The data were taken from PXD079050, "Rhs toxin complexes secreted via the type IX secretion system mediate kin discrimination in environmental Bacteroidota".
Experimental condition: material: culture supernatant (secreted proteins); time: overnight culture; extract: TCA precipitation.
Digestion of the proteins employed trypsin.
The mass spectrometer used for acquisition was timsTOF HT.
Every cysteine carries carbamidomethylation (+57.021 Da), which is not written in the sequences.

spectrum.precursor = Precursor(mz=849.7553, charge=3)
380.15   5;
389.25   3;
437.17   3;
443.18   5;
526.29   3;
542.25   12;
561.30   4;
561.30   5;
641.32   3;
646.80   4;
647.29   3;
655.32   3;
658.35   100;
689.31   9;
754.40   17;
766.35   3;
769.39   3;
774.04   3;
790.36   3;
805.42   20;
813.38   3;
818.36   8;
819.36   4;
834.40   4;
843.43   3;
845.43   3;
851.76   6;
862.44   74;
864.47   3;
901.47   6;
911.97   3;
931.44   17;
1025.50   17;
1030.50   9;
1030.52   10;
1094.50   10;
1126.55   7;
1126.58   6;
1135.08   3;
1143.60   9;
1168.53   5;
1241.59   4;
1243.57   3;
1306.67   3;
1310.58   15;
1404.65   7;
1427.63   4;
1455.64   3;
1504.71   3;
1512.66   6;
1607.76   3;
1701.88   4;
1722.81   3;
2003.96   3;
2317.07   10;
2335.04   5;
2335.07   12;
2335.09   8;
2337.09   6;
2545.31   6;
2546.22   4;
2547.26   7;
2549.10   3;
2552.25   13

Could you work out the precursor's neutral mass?
First m/z − 1.00728, then × 3: 2546.244 Da.

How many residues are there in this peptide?
It has 22 residues.

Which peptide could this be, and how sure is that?
VLPSEEVFELYDTYGFPGDLTR
Match confidence: 0.99

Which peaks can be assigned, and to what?
380.15	int YDT
389.25	y3
437.17	int DTYG
443.18	int PSEE
526.29	b5
542.25	int PSEEV
561.30	y5
641.32	y6-NH3
655.32	b6
658.35	y6
689.31	int PSEEVF
754.40	b7
805.42	y7
845.43	y8-NH3
862.44	y8
901.47	b8
1025.50	y9
1030.50	b9
1126.55	y10
1143.60	b10
1241.59	y11
1306.67	b11
1404.65	y12
1504.71	b13-H2O
2003.96	y17-H2O
2317.07	y20-H2O
2335.07	y20

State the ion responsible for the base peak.
The signal at m/z 658.35 is annotated y6: the last 6 residues (PGDLTR), charge 1+.

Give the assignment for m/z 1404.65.
For m/z 1404.65, the assignment is y12: the last 12 residues (YDTYGFPGDLTR), charge 1+.

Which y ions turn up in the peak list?
y3, y5, y6, y7, y8, y9, y10, y11, y12 and y20.